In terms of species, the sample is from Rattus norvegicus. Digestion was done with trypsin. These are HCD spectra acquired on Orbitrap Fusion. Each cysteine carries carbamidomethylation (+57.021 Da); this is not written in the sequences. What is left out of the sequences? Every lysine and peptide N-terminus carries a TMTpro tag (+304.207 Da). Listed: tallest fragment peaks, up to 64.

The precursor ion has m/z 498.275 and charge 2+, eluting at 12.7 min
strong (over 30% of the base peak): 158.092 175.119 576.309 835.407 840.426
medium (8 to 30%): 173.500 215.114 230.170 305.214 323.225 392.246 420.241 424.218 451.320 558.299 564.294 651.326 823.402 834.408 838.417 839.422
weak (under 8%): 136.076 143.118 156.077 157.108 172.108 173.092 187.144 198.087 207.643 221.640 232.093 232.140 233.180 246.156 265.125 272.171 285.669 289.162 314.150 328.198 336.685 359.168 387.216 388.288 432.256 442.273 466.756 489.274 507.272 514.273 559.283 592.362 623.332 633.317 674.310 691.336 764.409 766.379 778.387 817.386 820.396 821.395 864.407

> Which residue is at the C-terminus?
R, arginine.

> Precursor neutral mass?
By the relation M = (m/z − 1.00728) × 2, M is 994.535 Da.

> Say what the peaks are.
175.119 is y1; 232.140 is y2; 432.256 is y4; 489.274 is y5; 576.309 is y6; 420.241 is b1; 507.272 is b2; 564.294 is b3; 651.326 is b4; 764.409 is b5; 157.108 is y1-H2O; 158.092 is y1-NH3; 215.114 is y2-NH3; 328.198 is y3-NH3; 558.299 is y6-H2O; 559.283 is y6-NH3; 633.317 is b4-H2O; 392.246 is a1; 623.332 is a4; 232.093 is SGS internal; 305.214 is whole tag

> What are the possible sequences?
DSGSLGR
Confidence: probable, 95%

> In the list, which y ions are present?
y1, y2, y4, y5 and y6.

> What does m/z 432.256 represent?
The peak at m/z 432.256 comes from y4, that is, the last 4 residues (SLGR), charge 1+.